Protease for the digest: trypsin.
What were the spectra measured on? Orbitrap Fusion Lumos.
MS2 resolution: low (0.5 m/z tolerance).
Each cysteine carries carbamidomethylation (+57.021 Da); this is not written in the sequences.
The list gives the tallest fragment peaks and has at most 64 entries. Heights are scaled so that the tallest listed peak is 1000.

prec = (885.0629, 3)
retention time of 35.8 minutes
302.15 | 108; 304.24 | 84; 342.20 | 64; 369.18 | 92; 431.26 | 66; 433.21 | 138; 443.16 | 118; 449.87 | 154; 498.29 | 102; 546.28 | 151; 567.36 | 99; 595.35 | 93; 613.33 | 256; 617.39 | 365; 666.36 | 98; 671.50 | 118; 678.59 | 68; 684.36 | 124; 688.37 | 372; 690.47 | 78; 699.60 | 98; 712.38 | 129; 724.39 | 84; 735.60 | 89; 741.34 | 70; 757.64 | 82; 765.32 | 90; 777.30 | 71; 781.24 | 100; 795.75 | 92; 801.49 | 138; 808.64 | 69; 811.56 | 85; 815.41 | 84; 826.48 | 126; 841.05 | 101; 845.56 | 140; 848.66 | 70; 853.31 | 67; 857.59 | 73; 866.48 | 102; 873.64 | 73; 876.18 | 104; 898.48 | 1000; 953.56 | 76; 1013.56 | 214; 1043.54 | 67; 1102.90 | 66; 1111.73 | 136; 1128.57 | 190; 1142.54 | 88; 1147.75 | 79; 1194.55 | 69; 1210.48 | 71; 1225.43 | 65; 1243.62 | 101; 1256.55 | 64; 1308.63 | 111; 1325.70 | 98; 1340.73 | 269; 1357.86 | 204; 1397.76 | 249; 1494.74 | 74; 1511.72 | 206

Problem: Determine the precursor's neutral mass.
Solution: By the relation M = (m/z − 1.00728) × 3, M is 2652.167 Da.

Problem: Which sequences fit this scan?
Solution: SVDEPGVDEDVNGPDDDPLAAIEER, almost certain, 99%

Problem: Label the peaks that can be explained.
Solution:
  304.24 y2
  433.21 y3
  546.28 y4
  617.39 y5
  688.37 y6
  801.49 y7
  898.48 y8
  449.87 y8^2
  1013.56 y9
  1128.57 y10
  1243.62 y11
  1340.73 y12
  1397.76 y13
  699.60 y13^2
  1511.72 y14
  302.15 b3
  431.26 b4
  684.36 b7
  1043.54 b10
  1142.54 b11
  1256.55 b12
  690.47 y13-18^2
  1494.74 y14-17
  666.36 b7-18

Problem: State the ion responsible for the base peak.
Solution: At m/z 898.48: y8, corresponding to the last 8 residues (PLAAIEER), charge 1+.